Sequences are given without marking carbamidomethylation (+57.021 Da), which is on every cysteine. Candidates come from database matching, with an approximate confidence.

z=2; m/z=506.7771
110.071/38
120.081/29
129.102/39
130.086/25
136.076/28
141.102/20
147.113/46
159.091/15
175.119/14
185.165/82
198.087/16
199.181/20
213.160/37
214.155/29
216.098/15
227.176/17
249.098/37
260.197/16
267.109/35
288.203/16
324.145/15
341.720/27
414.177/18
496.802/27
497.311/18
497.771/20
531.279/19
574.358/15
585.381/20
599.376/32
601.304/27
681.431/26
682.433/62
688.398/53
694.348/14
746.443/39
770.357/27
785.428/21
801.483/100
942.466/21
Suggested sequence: EHFPEILK
Reliability: very high
Molecular formula: C48H73N11O13
Theoretical neutral mass: 1011.5389 Da
Error: +0.7 ppm
Share of listed intensity explained: 32%
Bond coverage: 4 of 7
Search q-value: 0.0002
From protein: Melanoma-associated antigen B2 (MAGEB2, O15479)
Location: 147-154
Species: Homo sapiens
Measured neutral mass: 1011.540 Da
Order taken from the database: E1-H2, P4-I6
Peak annotations:
m/z 110.071: imm(H)
m/z 120.081: imm(F)
m/z 129.102: y1-H2O
m/z 130.086: y1-NH3
m/z 147.113: y1
m/z 249.098: b2-H2O
m/z 260.197: y2
m/z 267.109: b2
m/z 414.177: b3
m/z 497.771: precursor-H2O++
m/z 599.376: y5
m/z 746.443: y6

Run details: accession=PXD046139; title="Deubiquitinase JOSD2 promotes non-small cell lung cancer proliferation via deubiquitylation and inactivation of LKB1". This sample is of Homo sapiens origin. Sample conditions: material: cell lysate affinity pull-down. Peptides were produced with trypsin as the protease. Setup: Q Exactive Plus, HCD.